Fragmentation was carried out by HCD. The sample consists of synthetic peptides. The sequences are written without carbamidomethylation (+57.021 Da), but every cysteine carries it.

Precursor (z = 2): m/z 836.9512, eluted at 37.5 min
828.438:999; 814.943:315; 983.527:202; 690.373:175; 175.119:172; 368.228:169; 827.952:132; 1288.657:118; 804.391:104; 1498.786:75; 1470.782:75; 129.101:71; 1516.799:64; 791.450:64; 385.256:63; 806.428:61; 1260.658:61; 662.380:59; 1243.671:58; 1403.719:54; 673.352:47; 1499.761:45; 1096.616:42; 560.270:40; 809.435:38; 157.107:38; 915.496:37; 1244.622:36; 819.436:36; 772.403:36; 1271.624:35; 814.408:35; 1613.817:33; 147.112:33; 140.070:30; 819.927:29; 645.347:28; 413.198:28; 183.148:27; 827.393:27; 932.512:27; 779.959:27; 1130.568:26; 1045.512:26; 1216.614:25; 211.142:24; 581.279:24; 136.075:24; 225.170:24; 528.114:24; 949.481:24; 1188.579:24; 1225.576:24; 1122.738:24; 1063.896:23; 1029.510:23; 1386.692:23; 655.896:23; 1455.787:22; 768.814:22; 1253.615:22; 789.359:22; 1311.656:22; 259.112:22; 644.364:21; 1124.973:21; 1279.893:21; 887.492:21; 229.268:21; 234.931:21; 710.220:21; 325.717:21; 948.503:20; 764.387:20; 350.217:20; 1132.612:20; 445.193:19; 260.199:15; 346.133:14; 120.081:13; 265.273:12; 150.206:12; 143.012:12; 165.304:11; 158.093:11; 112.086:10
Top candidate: RLCFLPQNTGTPLR (almost certain, 99%)
Mods: only the fixed ones
Error: -0.0 ppm
Backbone bonds with an ion: 10 of 13
Residues the ladder does not order: P6-Q7, G10-T11, P12-L13
Peak labels: 828.44 [precursor-NH3++], 983.53 [y9+], 690.37 [b5+], 175.12 [y1+], 368.23 [y3-NH3+], 827.95 [precursor-H2O++], 1288.66 [b11+], 1498.79 [b13+], 1470.78 [a13+], 1516.80 [y13+], 385.26 [y3+], 1260.66 [a11+], 662.38 [a5+], 1243.67 [y11+], 1403.72 [y12+], 673.35 [b5-NH3+], 1499.76 [y13-NH3+], 1096.62 [y10+], 560.27 [b4-NH3+], 157.11 [y1-H2O+], 915.50 [b7+], 1271.62 [b11-NH3+], 413.20 [b3-NH3+], 1130.57 [b9+], 1029.51 [b8+], 1386.69 [y12-NH3+], 644.36 [y6+], 887.49 [a7+], 120.08 [imm. F], 158.09 [y1-NH3+], 112.09 [imm. R-NH3]